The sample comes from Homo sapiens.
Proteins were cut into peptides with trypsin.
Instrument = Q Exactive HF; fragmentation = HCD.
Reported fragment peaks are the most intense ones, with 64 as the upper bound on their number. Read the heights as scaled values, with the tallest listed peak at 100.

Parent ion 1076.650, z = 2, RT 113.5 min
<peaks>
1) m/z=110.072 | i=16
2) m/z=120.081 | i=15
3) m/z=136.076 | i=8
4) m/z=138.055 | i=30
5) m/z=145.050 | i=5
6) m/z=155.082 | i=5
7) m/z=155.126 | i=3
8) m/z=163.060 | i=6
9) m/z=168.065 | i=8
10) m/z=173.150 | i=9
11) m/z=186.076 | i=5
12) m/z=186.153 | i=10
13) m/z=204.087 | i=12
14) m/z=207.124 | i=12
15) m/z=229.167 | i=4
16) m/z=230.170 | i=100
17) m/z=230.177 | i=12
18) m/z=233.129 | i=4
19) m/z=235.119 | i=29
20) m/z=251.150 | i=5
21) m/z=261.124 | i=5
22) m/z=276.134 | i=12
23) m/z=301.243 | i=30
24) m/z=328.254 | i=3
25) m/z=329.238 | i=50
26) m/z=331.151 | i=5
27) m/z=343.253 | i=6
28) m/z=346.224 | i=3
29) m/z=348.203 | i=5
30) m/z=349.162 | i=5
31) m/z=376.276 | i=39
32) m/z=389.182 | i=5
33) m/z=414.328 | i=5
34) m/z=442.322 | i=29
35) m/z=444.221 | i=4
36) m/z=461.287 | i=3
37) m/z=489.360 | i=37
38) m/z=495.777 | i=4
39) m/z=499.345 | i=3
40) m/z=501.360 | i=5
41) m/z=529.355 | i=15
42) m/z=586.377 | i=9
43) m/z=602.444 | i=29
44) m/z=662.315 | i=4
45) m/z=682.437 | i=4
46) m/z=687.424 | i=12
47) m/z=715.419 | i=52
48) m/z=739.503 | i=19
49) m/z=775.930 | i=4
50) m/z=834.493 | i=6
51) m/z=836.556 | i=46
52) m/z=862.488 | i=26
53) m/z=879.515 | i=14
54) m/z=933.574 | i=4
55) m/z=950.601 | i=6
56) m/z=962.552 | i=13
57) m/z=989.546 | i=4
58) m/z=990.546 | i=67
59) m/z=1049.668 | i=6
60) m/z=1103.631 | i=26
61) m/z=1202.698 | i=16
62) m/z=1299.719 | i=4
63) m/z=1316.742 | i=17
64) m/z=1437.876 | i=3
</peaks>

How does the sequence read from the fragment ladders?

The precursor ion at m/z 1076.650 carries charge 2+, so its neutral mass is 2151.285 Da.

y series, read from the C-terminus, beginning at water plus a proton (19.018):
y1 376.276: +357.258 = K(+229.16)
y2 489.360: +113.084 = L/I
y3 602.444: +113.084 = L/I
y4 739.503: +137.059 = H
y5 836.556: +97.053 = P
y6 950.601: +114.045 = N
y7 1049.668: +99.067 = V
y? 1437.876: +388.208 = an unresolved gap
Mass difference, last y ion to MH+: 714.42 = an unresolved gap

b-ion series, N-terminus onward, starting at 1.007 (a proton):
b1 329.238: +328.231 = V with the terminal +229.16
b2 442.322: +113.084 = L/I
b3 529.355: +87.033 = S
b4 586.377: +57.022 = G
b5 715.419: +129.042 = E
b6 862.488: +147.069 = F
b7 990.546: +128.058 = Q
b8 1103.631: +113.085 = L/I
b9 1202.698: +99.067 = V
b10 1316.742: +114.044 = N

With a calculated mass of 2151.282 Da, (tmt)-VLSGEFQIVNPHLLK(tmt) is the matched peptide. Note that the steps do not separate L from I.

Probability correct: 99%
Peaks accounted for: imm H = 110.072, imm F = 120.081, internal PH-CO = 207.124, whole tag = 230.170, internal PH = 235.119, internal HL = 251.150, internal FQ = 276.134, a1 = 301.243, b1 = 329.238, internal PHL = 348.203, internal NPH = 349.162, y1 = 376.276, a2 = 414.328, b2 = 442.322, internal PHLL = 461.287, y2 = 489.360, a3 = 501.360, b3 = 529.355, b4 = 586.377, y3 = 602.444, a5 = 687.424, b5 = 715.419, y4 = 739.503, b12 2+ = 775.930, a6 = 834.493, y5 = 836.556, b6 = 862.488, y6-NH3 = 933.574, y6 = 950.601, a7 = 962.552, b7 = 990.546, y7 = 1049.668, b8 = 1103.631, b9 = 1202.698, b10-NH3 = 1299.719, b10 = 1316.742, y10 = 1437.876